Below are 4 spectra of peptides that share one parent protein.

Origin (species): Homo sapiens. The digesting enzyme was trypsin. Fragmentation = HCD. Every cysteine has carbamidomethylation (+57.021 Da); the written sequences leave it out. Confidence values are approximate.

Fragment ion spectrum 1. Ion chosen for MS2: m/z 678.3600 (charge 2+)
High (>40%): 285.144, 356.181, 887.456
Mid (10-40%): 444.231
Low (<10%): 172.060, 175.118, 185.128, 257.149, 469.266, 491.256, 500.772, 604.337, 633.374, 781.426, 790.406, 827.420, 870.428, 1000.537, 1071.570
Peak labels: 172.06 [b1], 175.12 [y1], 185.13 [int. LA], 257.15 [a2], 285.14 [b2], 356.18 [b3], 444.23 [y8(2+)], 469.27 [b4], 491.26 [y4], 500.77 [y9(2+)], 604.34 [y5], 790.41 [y7], 870.43 [y8-17], 887.46 [y8], 1000.54 [y9], 1071.57 [y10]
Likeliest peptide: [Acetyl]-ELALPGELTQSR
Assignment confidence: 99%

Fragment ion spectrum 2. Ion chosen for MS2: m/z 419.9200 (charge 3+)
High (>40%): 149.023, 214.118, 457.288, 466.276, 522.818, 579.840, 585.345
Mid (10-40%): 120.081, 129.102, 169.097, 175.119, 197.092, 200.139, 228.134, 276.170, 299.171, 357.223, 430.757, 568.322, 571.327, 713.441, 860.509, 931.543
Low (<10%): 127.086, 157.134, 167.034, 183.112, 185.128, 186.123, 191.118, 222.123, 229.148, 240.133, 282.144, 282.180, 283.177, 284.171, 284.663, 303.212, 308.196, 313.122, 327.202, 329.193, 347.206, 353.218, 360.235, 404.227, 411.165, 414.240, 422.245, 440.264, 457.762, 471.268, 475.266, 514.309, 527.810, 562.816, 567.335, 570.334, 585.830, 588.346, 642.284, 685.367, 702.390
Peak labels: 120.08 [F immonium], 157.13 [int. LA-28], 175.12 [y1], 185.13 [int. LA], 186.12 [a2], 197.09 [b2-17], 200.14 [int. NL-28], 214.12 [b2], 228.13 [int. NL], 229.15 [y4(2+)], 276.17 [int. FK], 283.18 [int. PGK], 284.66 [y5-17(2+)], 299.17 [int. NLA], 303.21 [y2], 327.20 [b3], 347.21 [int. AFK], 357.22 [y6(2+)], 360.24 [y3], 404.23 [int. FKQ], 414.24 [p-17(3+)], 422.25 [y7-17(2+)], 430.76 [y7(2+)], 440.26 [y4-17], 457.29 [y4], 457.76 [y8-17(2+)], 466.28 [y8(2+)], 475.27 [int. AFKQ], 514.31 [y9-17(2+)], 522.82 [y9(2+)], 568.32 [y5-17], 571.33 [y10-17(2+)], 579.84 [y10(2+)], 585.35 [y5], 713.44 [y6], 860.51 [y7], 931.54 [y8]
Likeliest peptide: VNLAFKQPGKR
Assignment confidence: 99%

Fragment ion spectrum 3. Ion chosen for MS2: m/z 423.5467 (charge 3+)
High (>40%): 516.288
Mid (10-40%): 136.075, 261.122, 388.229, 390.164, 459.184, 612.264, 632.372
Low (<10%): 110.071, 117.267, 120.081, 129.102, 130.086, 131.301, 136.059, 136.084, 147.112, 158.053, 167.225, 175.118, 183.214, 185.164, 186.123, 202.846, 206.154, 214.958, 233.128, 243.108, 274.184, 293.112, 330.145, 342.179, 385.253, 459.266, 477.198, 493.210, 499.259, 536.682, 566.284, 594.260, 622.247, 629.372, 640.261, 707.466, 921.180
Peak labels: 136.08 [Y immonium], 175.12 [y1], 233.13 [a2], 243.11 [int. GAN], 261.12 [b2], 274.18 [y2], 293.11 [int. YE], 342.18 [int. GANV], 388.23 [y3], 390.16 [b3], 459.18 [b4-18], 459.27 [y4], 477.20 [b4], 499.26 [y5-17], 516.29 [y5], 612.26 [a5], 622.25 [b5-18], 629.37 [y6], 640.26 [b5]
Likeliest peptide: PYESYIGANVR
Assignment confidence: 99%

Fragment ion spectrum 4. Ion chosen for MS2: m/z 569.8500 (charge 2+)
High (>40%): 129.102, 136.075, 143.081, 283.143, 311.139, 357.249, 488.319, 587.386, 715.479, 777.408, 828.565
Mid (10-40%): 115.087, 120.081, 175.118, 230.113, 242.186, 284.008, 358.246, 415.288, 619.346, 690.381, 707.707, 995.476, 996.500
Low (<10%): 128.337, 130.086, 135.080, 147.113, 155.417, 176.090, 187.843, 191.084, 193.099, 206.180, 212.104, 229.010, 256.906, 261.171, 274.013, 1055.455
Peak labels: 120.08 [F immonium], 136.08 [Y immonium], 175.12 [y1], 242.19 [int. LK], 283.14 [a2], 311.14 [b2], 358.25 [y6(2+)], 488.32 [y4], 587.39 [y5], 715.48 [y6], 828.57 [y7]
Likeliest peptide: YFLKVTIVR
Assignment confidence: 99%

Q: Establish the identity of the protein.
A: Vacuolar protein sorting-associated protein 26A (VPS26A, O75436).

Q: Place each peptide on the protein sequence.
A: VNLAFKQPGKR (52-62), ELALPGELTQSR (94-105), PYESYIGANVR (117-127), YFLKVTIVR (130-138).

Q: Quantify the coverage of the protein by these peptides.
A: Coverage = 43/327 residues = 13%.